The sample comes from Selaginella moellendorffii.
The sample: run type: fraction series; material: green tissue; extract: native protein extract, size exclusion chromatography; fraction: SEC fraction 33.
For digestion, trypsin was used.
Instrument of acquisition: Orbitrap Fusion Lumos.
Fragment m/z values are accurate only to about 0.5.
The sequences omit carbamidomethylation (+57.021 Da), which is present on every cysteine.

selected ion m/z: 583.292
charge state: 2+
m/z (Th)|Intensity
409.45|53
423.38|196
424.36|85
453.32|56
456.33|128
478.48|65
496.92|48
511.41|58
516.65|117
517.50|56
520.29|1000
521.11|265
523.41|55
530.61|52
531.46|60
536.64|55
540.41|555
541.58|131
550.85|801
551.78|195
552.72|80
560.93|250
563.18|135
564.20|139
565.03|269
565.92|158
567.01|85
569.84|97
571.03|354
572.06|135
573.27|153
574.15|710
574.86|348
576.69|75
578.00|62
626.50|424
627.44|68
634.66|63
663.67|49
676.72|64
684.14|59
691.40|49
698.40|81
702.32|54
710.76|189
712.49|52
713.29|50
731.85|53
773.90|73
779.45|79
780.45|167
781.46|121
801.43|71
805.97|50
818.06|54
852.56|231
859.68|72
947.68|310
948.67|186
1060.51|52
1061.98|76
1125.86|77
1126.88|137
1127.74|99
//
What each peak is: y4 at 453.32 | y5 at 540.41 | y9 at 852.56 | b5 at 456.33 | b7 at 626.50 | b10 at 947.68 | prec-H2O++ at 574.15 | y5 13C at 541.58 | b7 13C at 627.44 | b10 13C at 948.67
ID: EAIAAGLSSM[Oxidation]LS, probability 99%
Modifications: oxidation on M10
Calculated monoisotopic mass: 1164.5696 Da
Explained intensity: 27%
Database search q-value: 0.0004
Protein match: Chalcone isomerase domain-containing protein (SELMODRAFT_428339, D8T2I6)
Residues: 228-239